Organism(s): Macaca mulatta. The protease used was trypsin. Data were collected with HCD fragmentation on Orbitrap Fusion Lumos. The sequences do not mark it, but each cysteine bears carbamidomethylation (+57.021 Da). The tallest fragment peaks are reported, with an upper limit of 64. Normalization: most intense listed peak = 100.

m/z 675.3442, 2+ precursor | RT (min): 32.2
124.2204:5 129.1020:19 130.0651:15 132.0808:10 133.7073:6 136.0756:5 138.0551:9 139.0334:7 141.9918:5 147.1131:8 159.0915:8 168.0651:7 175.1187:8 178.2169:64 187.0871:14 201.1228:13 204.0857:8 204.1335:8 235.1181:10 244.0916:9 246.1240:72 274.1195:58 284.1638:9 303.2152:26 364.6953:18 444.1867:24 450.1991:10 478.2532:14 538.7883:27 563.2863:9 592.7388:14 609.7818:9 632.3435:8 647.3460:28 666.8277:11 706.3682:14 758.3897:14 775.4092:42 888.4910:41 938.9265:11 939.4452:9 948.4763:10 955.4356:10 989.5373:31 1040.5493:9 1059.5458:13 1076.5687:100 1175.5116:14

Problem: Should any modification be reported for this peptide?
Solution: No reportable modification.

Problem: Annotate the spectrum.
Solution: {"y1 +K": 147.1131, "y2 +R": 303.2152, "y5 +TQD": 647.3460, "y6 +Q": 775.4092, "y7 +L": 888.4910, "y8 +T": 989.5373, "y9 +S": 1076.5687, "y9^2": 538.7883, "b2 +SW": 274.1195, "y1-H2O": 129.1020, "y9-NH3": 1059.5458, "b4-H2O": 444.1867, "a2": 246.1240, "p-NH3^2": 666.8277, "int(QD)": 244.0916, "immonium W": 159.0915}

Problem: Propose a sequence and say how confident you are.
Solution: SWSTLQTQDRK - 99%

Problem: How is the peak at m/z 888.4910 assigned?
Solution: The m/z 888.4910 peak is y7, meaning the last 7 residues (LQTQDRK), charge 1+.

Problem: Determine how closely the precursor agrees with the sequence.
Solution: The calculated m/z comes out at 675.3440, for an error of +0.2 ppm.

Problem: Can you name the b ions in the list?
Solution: b2.